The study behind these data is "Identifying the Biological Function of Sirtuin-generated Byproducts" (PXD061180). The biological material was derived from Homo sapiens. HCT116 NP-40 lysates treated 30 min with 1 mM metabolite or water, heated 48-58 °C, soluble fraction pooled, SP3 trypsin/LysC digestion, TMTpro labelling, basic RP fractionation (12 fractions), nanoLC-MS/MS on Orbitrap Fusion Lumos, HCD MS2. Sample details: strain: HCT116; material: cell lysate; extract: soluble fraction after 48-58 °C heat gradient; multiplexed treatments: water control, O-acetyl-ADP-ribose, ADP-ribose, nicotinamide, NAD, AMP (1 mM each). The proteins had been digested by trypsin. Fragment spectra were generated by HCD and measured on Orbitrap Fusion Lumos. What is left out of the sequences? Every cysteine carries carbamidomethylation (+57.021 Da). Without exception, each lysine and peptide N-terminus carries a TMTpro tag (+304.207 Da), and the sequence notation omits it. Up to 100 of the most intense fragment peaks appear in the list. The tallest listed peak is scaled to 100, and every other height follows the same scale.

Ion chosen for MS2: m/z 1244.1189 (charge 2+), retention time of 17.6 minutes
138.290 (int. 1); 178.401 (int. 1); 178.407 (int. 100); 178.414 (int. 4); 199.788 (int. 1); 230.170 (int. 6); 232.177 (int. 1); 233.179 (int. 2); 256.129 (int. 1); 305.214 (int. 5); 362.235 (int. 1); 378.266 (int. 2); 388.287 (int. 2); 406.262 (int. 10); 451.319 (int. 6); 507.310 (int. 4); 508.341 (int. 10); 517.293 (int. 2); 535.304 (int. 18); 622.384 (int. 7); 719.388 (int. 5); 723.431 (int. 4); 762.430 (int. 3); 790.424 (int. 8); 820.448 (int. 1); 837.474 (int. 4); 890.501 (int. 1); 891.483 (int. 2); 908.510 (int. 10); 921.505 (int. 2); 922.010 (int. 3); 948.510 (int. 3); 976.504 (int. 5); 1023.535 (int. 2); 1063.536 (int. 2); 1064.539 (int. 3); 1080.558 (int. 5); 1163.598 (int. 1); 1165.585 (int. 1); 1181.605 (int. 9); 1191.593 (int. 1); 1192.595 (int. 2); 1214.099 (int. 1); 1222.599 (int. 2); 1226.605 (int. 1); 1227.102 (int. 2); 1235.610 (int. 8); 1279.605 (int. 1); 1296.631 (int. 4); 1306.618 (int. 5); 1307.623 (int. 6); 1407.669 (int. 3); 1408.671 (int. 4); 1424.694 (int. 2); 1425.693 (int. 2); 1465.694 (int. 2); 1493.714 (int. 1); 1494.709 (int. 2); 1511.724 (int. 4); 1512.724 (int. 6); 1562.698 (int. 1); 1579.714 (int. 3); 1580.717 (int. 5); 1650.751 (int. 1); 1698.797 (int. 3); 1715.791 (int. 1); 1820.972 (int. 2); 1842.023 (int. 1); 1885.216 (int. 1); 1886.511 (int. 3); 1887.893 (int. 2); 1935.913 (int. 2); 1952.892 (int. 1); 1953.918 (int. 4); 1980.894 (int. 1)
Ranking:
#1 TEPSAWSQDTGDANTNGK, probability 99%
Calculated monoisotopic mass: 2486.2171 Da
Error: +2.5 ppm
Cleavages seen: 16 of 17
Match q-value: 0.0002
Protein match: Protein LYRIC (MTDH, Q86UE4)
Protein's organism: Homo sapiens
Neutral mass: 2486.223 Da
Fragment ions:
mz,ion
256.129,internal PSA
305.214,whole tag
378.266,a1
406.262,b1
451.319,y1
507.310,a2
508.341,y2
517.293,b2-H2O
535.304,b2
622.384,y3
719.388,b4
723.431,y4
762.430,a5
790.424,b5
820.448,y5-NH3
837.474,y5
890.501,y6-H2O
891.483,y6-NH3
908.510,y6
948.510,a6
976.504,b6
1023.535,y7
1063.536,b7
1064.539,b7 M+1
1080.558,y8
1163.598,y9-H2O
1181.605,y9
1191.593,b8
1192.595,b8 M+1
1235.610,parent-NH3^2+
1279.605,y10-NH3
1296.631,y10
1306.618,b9
1307.623,b9 M+1
1407.669,b10
1408.671,b10 M+1
1424.694,y11
1425.693,y11 M+1
1493.714,y12-H2O
1494.709,y12-NH3
1511.724,y12
1512.724,y12 M+1
1562.698,b12-NH3
1579.714,b12
1580.717,b12 M+1
1650.751,b13
1935.913,y16-NH3